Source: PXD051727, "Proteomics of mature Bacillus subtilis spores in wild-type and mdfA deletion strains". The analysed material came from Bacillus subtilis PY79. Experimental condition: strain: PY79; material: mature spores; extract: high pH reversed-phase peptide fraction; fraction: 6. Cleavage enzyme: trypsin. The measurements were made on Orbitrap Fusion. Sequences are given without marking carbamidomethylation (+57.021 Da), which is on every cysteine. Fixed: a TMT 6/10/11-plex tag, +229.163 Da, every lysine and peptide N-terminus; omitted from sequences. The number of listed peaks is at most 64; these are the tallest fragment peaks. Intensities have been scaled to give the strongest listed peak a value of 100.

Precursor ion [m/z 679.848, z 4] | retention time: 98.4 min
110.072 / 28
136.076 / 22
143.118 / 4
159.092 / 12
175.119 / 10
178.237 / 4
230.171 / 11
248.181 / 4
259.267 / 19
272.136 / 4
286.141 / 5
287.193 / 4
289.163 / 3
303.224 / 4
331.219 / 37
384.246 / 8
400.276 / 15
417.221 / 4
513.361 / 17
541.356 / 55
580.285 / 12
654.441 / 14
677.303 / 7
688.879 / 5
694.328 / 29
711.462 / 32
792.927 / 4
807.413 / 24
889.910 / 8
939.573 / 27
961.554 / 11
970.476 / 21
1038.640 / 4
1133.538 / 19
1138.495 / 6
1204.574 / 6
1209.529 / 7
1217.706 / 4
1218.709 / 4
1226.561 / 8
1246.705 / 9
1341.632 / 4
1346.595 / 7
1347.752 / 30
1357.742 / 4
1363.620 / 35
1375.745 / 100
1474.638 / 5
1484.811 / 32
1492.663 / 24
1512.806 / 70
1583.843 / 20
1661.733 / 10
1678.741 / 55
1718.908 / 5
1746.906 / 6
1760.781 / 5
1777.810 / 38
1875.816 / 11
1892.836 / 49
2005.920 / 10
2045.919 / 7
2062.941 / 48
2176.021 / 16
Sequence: TPILGLDVWEHAYYLNYQNR, carrying a sodium ion in place of a proton (+21.982 Da) at an undetermined site
Confidence: 90%
Could also be: nothing close
Source protein: Superoxide dismutase [Mn] (sodA, P54375); Residues: 158-177; Organism: Bacillus subtilis; Neutral mass: 2715.363 Da
Marked peaks:
H immonium	110.072
Y immonium	136.076
W immonium	159.092
y1	175.119
cleaved tag	230.171
y2-NH3	272.136
internal GLD	286.141
y2	289.163
a1	303.224
b1	331.219
a2	400.276
y3	417.221
a3	513.361
b3	541.356
y4	580.285
b4	654.441
y5-NH3	677.303
y5	694.328
b5	711.462
y6	807.413
b7	939.573
y7	970.476
b8	1038.640
y8	1133.538
y9	1204.574
y10	1341.632
a10	1347.752
b10-H2O	1357.742
b10	1375.745
y11-H2O	1474.638
a11	1484.811
y11	1492.663
b11	1512.806
b12	1583.843
y12	1678.741
a13	1718.908
b13	1746.906
y13-NH3	1760.781
y13	1777.810
y14-NH3	1875.816
y14	1892.836
y15	2005.920
y16-NH3	2045.919
y16	2062.941
y17	2176.021